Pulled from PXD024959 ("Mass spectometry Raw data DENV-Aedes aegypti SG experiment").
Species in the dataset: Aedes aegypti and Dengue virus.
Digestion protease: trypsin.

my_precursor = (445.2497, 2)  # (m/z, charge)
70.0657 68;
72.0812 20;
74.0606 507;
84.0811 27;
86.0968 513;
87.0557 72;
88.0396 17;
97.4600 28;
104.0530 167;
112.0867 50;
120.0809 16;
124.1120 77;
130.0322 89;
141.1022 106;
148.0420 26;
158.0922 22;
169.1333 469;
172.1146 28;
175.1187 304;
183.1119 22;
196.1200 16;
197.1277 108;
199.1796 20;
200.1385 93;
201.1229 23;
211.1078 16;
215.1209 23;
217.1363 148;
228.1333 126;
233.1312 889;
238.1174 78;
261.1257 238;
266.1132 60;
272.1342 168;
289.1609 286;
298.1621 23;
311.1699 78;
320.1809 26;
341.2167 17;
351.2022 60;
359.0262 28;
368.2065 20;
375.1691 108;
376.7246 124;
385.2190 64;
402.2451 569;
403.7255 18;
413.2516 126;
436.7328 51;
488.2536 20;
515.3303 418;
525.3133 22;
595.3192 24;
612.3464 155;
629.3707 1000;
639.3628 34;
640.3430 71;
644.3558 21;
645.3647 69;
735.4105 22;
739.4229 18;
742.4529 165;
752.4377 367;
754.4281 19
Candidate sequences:
* M(ox)LNILNR (confidence 0.50)
* M(ox)LNIINR (confidence 0.50)
I/L variants: identical fragment masses.
Ions assigned, assuming the first: 175.1187 (y1); 289.1609 (y2); 402.2451 (y3); 515.3303 (y4); 629.3707 (y5); 742.4529 (y6); 261.1257 (b2); 375.1691 (b3); 488.2536 (b4); 158.0922 (y1-NH3); 272.1342 (y2-NH3); 385.2190 (y3-NH3); 612.3464 (y5-NH3); 197.1277 (b2-CH4SO); 311.1699 (b3-CH4SO); 233.1312 (a2); 413.2516 (prec-CH4SO++); 436.7328 (prec-NH3++); 200.1385 (internal-LN-CO); 228.1333 (internal-LN); 341.2167 (internal-LNI); 86.0968 (imm. L/I); 87.0557 (imm. N); 104.0530 (imm. M); 112.0867 (imm. R-NH3)